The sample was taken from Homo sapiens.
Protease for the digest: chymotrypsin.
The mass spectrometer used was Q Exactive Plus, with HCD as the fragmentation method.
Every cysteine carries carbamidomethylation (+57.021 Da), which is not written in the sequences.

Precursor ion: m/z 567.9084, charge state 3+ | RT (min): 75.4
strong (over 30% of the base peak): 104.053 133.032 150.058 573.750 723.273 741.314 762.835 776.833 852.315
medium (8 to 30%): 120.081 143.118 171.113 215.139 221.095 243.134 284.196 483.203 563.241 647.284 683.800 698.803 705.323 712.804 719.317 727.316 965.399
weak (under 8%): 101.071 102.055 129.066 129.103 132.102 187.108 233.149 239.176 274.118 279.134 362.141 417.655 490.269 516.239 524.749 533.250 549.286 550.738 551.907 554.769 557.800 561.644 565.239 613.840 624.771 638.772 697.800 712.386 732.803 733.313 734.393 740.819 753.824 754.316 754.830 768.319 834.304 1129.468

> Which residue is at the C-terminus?
M, methionine.

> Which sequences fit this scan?
#1 DWDRTSRNDFMGAM (very strong)

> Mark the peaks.
* 150.058 = y1+
* 221.095 = y2+
* 1129.468 = y10+
* 565.239 = y10++
* 516.239 = b8++
* 573.750 = b9++
* 647.284 = b10++
* 712.804 = b11++
* 741.314 = b12++
* 776.833 = b13++
* 638.772 = b10-NH3++
* 732.803 = b12-NH3++
* 768.319 = b13-NH3++
* 274.118 = a2+
* 101.071 = GA-CO internal
* 129.066 = GA internal
* 533.250 = RNDF internal
* 104.053 = Imm-M
* 120.081 = Imm-F

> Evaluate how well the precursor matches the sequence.
From the calculated m/z, 567.9085, an error of -0.1 ppm follows.

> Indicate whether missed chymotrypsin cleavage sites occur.
2 missed: after W2 and F10.

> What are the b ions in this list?
b8, b9, b10, b11, b12 and b13.